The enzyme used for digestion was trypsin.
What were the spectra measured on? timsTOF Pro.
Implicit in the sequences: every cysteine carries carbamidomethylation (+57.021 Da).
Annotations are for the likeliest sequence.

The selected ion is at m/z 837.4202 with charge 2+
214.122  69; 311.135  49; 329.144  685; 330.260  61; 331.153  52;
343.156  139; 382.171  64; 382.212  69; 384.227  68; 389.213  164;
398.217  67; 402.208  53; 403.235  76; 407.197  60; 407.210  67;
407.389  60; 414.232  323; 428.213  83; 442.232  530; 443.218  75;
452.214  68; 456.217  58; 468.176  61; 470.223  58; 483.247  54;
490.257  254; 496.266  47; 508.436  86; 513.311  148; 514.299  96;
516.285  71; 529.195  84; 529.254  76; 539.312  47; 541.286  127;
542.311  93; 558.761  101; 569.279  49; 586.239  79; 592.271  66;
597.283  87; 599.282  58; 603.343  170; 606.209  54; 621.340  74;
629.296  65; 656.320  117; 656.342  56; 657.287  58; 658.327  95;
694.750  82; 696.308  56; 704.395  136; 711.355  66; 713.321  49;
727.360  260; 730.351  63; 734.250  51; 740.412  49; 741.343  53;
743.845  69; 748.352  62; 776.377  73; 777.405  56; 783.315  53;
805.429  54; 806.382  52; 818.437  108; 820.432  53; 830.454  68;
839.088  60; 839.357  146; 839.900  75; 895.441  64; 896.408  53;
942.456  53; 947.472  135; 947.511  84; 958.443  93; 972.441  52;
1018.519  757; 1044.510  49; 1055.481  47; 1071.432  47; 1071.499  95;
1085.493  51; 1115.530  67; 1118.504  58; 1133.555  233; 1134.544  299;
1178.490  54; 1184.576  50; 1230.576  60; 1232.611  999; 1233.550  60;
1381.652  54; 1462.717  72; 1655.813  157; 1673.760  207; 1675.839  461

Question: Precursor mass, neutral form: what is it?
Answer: 1672.826 Da, from (m/z − 1.00728) × 2.

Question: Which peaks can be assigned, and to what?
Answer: 214.12 b2 | 311.14 b3-H2O | 329.14 b3 | 389.21 y3 | 414.23 a4 | 442.23 b4 | 490.26 y4 | 558.76 y10-NH3 2+ | 603.34 y5 | 656.32 b6 | 704.40 y6 | 727.36 b7 | 818.44 y7 | 947.47 y8 | 1018.52 y9 | 1071.50 b10 | 1115.53 y10-H2O | 1133.56 y10 | 1184.58 b11 | 1232.61 y11 | 1381.65 b13-H2O

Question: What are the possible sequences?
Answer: VNDIVDAENTLTNQK
Estimated confidence: 99%

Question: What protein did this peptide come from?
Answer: DUF4349 domain-containing protein (SAMN05444388_106126, A0A1M5PZ64), residues 195 to 209.